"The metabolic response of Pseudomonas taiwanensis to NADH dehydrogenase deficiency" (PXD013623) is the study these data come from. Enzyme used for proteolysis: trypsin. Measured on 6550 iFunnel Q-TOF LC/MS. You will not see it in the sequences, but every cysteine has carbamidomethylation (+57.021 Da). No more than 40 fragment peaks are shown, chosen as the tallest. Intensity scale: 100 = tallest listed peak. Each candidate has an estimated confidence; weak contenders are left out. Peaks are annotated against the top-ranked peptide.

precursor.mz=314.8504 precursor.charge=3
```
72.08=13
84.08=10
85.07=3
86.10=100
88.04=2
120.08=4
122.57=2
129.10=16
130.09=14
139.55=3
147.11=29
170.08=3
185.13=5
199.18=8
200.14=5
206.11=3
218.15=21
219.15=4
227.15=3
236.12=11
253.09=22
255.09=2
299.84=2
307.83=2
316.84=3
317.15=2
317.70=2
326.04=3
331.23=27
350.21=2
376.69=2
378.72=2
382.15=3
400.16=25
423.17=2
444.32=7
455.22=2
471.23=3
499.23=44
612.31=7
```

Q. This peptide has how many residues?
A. Residue count: 8.

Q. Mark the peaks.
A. 147.11 (y1+ +K), 218.15 (y2+ +A), 331.23 (y3+ +L), 444.32 (y4+ +L), 253.09 (b2+ +DH), 400.16 (b3+ +F), 499.23 (b4+ +V), 612.31 (b5+ +L), 129.10 (y1-H2O+), 382.15 (b3-H2O+), 88.04 (a1+), 471.23 (a4+), 185.13 (internal LA), 72.08 (immonium V), 84.08 (immonium K-NH3), 86.10 (immonium L/I), 120.08 (immonium F)

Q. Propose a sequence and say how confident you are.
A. DHFVLLAK
P(correct): 99%

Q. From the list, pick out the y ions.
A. y1, y2, y3 and y4.

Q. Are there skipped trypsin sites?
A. It has none.

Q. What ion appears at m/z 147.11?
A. The peak at m/z 147.11 belongs to y1+, i.e. the last residue (K), charge 1+.